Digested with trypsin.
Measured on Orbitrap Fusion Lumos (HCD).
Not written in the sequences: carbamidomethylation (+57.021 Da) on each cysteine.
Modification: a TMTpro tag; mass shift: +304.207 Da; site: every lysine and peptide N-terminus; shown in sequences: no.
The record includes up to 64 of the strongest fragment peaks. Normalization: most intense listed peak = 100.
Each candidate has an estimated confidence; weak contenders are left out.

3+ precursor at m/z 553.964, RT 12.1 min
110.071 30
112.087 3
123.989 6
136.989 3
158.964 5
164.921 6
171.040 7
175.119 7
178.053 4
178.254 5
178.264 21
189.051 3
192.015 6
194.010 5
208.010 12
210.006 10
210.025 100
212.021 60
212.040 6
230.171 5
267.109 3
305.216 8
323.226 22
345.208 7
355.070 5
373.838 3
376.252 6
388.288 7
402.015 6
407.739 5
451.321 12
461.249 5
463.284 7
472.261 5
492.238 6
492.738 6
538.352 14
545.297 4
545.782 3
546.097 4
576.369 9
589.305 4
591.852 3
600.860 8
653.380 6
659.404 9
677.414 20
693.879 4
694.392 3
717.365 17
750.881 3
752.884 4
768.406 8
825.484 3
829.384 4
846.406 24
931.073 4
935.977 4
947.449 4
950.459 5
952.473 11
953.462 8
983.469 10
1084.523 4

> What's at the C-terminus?
Arginine [R].

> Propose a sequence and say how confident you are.
ASLTHEQQQSAR (confidence 99%)

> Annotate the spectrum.
y1 175.12
y4 461.25
y5 589.31
y6 717.37
y7 846.41
y8 983.47
y8++ 492.24
y9 1084.52
b1 376.25
b2 463.28
b3 576.37
b4 677.41
b5++ 407.74
b6++ 472.26
y7-NH3 829.38
b4-H2O 659.40
immonium H 110.07
immonium R-NH3 112.09
whole tag 305.22
y8++ iso1 492.74

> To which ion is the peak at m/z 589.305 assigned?
The annotation at m/z 589.305 is y5, which stands for the last 5 residues (QQSAR), charge 1+.

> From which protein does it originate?
MICOS complex subunit Mic25 (Chchd6, Q91VN4), residues 163 to 174.

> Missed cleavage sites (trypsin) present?
None.

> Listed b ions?
b1, b2, b3, b4, b5 and b6.